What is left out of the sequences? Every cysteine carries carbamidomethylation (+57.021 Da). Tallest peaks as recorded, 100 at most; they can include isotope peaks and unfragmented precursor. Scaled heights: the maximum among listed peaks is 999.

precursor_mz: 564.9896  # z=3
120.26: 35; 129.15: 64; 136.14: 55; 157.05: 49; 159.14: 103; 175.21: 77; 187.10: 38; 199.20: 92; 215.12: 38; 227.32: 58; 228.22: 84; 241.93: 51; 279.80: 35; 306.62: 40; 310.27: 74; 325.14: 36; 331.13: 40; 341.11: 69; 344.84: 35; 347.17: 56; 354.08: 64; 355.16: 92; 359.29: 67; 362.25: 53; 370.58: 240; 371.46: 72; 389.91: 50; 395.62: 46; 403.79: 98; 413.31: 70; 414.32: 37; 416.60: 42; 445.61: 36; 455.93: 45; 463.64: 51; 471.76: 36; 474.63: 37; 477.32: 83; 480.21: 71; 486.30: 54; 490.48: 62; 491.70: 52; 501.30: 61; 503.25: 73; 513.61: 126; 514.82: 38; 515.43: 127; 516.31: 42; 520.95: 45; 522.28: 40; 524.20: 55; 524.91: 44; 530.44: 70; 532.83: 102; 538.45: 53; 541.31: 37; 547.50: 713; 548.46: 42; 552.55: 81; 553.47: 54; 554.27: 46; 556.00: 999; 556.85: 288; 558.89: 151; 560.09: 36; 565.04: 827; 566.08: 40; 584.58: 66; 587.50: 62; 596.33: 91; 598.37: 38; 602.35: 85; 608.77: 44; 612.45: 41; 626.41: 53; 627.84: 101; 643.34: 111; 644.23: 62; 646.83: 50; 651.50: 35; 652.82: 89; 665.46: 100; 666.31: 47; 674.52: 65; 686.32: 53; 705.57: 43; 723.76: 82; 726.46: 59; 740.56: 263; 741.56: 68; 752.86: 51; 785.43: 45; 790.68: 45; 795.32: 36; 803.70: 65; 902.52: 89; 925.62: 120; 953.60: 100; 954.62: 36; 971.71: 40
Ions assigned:
ion	m/z
y1 +R	175.21
y3 +AL	359.29
y5 +GV	515.43
y6 +Q	643.34
y7 +P	740.56
y13++	726.46
b5	612.45
b6++ +P	355.16
b7++ +P	403.79
b8 +F	953.60
b8++	477.32
immonium F	120.26
y5 isotope	516.31
y7 isotope	741.56
b8 isotope	954.62
Ranked matches:
  LQDRVPPFPQGVALR, probability 99%
Modifications: none | Backbone bonds with an ion: 9 of 14 | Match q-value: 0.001 | From protein: Ubiquinone biosynthesis protein, putative 2-polyprenylphenol 6-hydroxylase (ubiB, A0A2N9ALX5) | Residues: 97-111 | Species: Methylorubrum extorquens | Residues the ladder does not order: L1-Q2, D3-V5, G11-V12, A13-L14

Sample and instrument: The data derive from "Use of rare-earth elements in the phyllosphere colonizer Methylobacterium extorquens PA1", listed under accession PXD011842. Sample species: Methylorubrum extorquens PA1. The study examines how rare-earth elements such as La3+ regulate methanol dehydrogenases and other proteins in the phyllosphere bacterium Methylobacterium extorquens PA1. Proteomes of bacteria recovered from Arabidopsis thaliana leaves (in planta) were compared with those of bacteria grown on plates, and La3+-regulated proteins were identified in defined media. Recorded for this sample: strain: PA1; material: bacterial cells; setting: in planta (Arabidopsis thaliana phyllosphere). enzyme=trypsin. For these measurements the instrument was Orbitrap Fusion and fragmentation was done by HCD. Fragments were measured at unit resolution, so match them within 0.5 m/z.